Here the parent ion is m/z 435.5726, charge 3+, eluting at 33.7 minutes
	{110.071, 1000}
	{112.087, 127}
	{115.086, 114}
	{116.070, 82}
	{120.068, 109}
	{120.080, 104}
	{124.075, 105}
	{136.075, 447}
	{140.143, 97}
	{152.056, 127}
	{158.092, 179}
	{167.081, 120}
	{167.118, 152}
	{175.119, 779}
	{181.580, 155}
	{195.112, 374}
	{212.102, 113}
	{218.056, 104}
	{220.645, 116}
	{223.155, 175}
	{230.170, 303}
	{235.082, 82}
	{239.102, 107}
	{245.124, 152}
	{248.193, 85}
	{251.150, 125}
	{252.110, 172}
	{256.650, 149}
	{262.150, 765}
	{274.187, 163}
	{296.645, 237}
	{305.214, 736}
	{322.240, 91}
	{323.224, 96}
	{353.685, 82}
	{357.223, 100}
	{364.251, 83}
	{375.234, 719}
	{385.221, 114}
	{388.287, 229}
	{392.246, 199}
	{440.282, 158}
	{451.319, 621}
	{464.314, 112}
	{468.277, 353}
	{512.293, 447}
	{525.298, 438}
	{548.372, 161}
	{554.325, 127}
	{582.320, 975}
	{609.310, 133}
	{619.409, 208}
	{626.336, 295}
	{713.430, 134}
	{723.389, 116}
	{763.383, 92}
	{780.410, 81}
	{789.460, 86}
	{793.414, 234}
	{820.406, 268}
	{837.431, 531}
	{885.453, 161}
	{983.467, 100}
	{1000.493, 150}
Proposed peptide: (tmtpro)-YGGPNHISR [0.99]
Molecular formula: C51[13C]7H90N16[15N]2O16; Theoretical neutral mass: 1303.6958 Da; Precursor error: +0.2 ppm; Explained intensity: 66%; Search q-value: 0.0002; Protein match: Filamin-B (Flnb, Q80X90); Species: Mus musculus
Fragment ions: 110.071 (immonium H) | 112.087 (immonium R-17) | 136.075 (immonium Y) | 158.092 (y1-17) | 175.119 (y1) | 212.102 (int. PN) | 223.155 (int. HI-28) | 245.124 (y2-17) | 251.150 (int. HI) | 252.110 (int. NH) | 256.650 (y4^2) | 262.150 (y2) | 305.214 (whole tag) | 353.685 (y6-17^2) | 357.223 (y3-18) | 375.234 (y3) | 440.282 (a1) | 468.277 (b1) | 512.293 (y4) | 525.298 (b2) | 554.325 (a3) | 582.320 (b3) | 609.310 (y5-17) | 626.336 (y5) | 723.389 (y6) | 763.383 (y7-17) | 780.410 (y7) | 793.414 (b5) | 820.406 (y8-17) | 837.431 (y8)

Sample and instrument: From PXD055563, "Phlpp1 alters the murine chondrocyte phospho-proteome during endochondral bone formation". The sample originates from Mus musculus. Experimental condition: material: chondrocytes; extract: phosphopeptide enriched (Fe-NTA); fraction: 01. Proteins were subjected to digestion with trypsin. The data come from Orbitrap Fusion Lumos.